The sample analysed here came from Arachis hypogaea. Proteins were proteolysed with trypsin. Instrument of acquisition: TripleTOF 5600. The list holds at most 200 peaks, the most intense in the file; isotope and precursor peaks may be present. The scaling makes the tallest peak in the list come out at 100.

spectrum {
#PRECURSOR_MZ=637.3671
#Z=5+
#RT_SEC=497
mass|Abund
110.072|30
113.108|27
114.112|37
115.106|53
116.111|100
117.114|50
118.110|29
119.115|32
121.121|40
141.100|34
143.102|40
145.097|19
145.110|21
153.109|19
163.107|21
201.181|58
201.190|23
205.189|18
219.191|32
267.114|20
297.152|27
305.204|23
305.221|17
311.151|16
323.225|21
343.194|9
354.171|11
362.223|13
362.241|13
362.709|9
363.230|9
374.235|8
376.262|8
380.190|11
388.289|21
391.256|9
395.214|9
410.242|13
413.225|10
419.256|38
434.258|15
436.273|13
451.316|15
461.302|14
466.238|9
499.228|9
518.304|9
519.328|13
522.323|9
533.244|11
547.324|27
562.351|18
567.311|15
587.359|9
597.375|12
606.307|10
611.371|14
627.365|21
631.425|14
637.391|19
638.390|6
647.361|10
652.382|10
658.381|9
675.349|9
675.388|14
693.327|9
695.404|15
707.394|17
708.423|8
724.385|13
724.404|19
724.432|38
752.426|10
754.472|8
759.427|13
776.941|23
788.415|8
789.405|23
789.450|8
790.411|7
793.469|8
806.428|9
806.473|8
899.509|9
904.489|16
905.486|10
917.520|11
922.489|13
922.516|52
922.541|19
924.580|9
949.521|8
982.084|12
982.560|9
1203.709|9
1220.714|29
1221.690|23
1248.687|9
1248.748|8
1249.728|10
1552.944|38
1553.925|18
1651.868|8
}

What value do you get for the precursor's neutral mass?
It comes to 3181.799 Da, via (m/z − 1.00728) × 5.

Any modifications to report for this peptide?
Yes. Modification entry: an iTRAQ 8-plex tag on the N-terminus, an iTRAQ 8-plex tag on K6 and an iTRAQ 8-plex tag on K13.

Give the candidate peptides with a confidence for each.
- (+304.21)-GGQQNK(+304.21)PAQLPTK(+304.21)PTPPGQAVR (99%)

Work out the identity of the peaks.
reporter = 116.111 | reporter = 115.106 | y9 = 922.516 | reporter = 117.114 | reporter = 121.121 | b2 = 419.256 | reporter = 114.112 | reporter = 119.115 | reporter = 118.110 | reporter = 113.108 | b3 = 547.324 | b6 = 1221.690 | b5 = 789.405 | y6 = 627.365 | y7 = 724.404 | y7-NH3 = 707.394 | y9-H2O = 904.489 | b8^2+ = 695.404 | b6^2+ = 611.371 | b9^2+ = 759.427 | int PAQL = 410.242 | a3 = 519.328 | int PPGQ = 380.190 | y8^2+ = 413.225 | y9-H2O iso1 = 905.486 | y12^3+ = 518.304 | b6-H2O = 1203.709 | y7^2+ = 362.709 | a2 = 391.256 | b5 iso1 = 790.411